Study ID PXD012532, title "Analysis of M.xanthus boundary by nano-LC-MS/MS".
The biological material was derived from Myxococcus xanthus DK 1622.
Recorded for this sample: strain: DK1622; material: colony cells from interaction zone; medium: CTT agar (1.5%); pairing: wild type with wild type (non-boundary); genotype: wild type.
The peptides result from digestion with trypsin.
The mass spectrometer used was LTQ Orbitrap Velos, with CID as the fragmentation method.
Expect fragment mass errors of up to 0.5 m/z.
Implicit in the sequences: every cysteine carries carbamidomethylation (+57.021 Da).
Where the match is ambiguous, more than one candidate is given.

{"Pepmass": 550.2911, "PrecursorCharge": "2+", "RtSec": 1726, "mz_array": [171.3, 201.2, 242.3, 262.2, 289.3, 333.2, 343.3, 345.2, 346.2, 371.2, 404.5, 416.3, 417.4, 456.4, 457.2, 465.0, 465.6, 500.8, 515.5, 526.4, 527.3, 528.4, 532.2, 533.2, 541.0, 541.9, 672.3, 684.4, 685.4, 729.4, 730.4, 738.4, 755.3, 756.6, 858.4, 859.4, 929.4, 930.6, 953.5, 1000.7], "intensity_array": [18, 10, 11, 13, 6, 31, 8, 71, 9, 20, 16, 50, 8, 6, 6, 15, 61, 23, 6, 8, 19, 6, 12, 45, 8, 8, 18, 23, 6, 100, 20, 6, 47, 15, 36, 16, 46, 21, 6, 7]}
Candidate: VAAEGQQAPTK (0.99)
Mods: none | Molecular formula: C46H78N14O17 | Bonds covered: 8 of 10 | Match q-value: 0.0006 | Protein: Phosphoenolpyruvate carboxykinase [GTP] (pckG, Q1DCV2) | Protein positions: 6-16 | Observed mass: 1098.568 Da
Marked peaks: 345.2 y3, 416.3 y4, 672.3 y6, 729.4 y7, 858.4 y8, 929.4 y9, 465.6 y9^2+, 1000.7 y10, 500.8 y10^2+, 171.3 b2, 242.3 b3, 371.2 b4, 684.4 b7, 755.3 b8, 953.5 b10, 526.4 y5-18, 527.3 y5-17, 456.4 y9-18^2+, 738.4 b8-17, 417.4 y4 isotope, 528.4 y5-17 isotope, 685.4 b7 isotope, 730.4 y7 isotope, 859.4 y8 isotope, 930.6 y9 isotope